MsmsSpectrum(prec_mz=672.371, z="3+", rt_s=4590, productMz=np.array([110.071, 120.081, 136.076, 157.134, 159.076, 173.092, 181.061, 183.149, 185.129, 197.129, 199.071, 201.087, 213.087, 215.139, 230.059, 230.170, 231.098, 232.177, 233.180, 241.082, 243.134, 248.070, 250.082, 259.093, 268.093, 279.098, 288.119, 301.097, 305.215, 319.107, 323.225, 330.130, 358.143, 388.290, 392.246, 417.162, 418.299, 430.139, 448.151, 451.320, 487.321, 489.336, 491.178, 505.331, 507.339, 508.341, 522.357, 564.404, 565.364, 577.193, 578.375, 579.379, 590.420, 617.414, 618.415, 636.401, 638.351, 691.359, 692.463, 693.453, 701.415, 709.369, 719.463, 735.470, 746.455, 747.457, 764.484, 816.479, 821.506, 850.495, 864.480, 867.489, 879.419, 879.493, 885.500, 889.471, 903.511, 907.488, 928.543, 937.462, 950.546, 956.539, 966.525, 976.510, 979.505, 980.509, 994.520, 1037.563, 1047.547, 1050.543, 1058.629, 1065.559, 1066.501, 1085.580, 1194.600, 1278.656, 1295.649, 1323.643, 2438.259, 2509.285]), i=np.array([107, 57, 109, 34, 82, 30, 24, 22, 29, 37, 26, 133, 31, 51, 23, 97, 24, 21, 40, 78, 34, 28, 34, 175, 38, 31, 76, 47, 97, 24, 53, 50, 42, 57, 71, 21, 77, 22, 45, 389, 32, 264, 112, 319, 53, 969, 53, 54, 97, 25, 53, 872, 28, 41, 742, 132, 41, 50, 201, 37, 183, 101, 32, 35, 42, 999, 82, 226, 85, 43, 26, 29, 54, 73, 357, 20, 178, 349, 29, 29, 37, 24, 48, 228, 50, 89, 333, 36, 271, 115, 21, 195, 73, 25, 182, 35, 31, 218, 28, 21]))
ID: [+304.2071]-SLLEC[+57.0215]SAEEIAGK[+304.2071] [0.99]
Formula: C74[13C]14H149N17[15N]4O29S
Monoisotopic mass: 2014.0902 Da
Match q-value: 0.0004
Order taken from the database: none
Fragment matches:
  157.13 int(IA-28)
  159.08 int(SA)
  173.09 int(AE-28)
  185.13 int(IA)
  201.09 int(AE)
  215.14 int(LE-28)
  230.06 int(C[+57.0215]S-18)
  231.10 int(EE-28)
  241.08 int(EE-18)
  243.13 int(LE)
  248.07 int(C[+57.0215]S)
  259.09 int(EE)
  288.12 int(SAE)
  301.10 int(C[+57.0215]SA-18)
  305.22 intact tag
  319.11 int(C[+57.0215]SA)
  330.13 int(AEE)
  392.25 b(1)
  417.16 int(SAEE)
  448.15 int(EC[+57.0215]SA)
  451.32 y(1)
  487.32 b(2)-18
  505.33 b(2)
  508.34 y(2)
  579.38 y(3)
  590.42 a(3)
  618.42 b(3)
  692.46 y(4)
  719.46 a(4)
  747.46 b(4)
  821.51 y(5)
  879.49 a(5)
  889.47 b(5)-18
  907.49 b(5)
  950.55 y(6)
  966.53 a(6)
  976.51 b(6)-18
  994.52 b(6)
  1037.56 a(7)
  1047.55 b(7)-18
  1065.56 b(7)
  1194.60 b(8)
  1295.65 a(9)
  1323.64 b(9)

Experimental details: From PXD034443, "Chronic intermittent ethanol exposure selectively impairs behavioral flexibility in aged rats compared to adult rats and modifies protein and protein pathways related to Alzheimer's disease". The sample was prepared from Rattus norvegicus. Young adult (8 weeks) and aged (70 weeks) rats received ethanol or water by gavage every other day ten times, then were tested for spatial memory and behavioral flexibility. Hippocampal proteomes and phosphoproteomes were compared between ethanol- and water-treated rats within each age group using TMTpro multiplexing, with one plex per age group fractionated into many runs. Conditions of this sample: material: hippocampus; time: young adult (8 weeks old at start); tmt mix: ethanol gavage and water gavage rats; fraction: 23. The protease here was trypsin. Acquired on Q Exactive HF.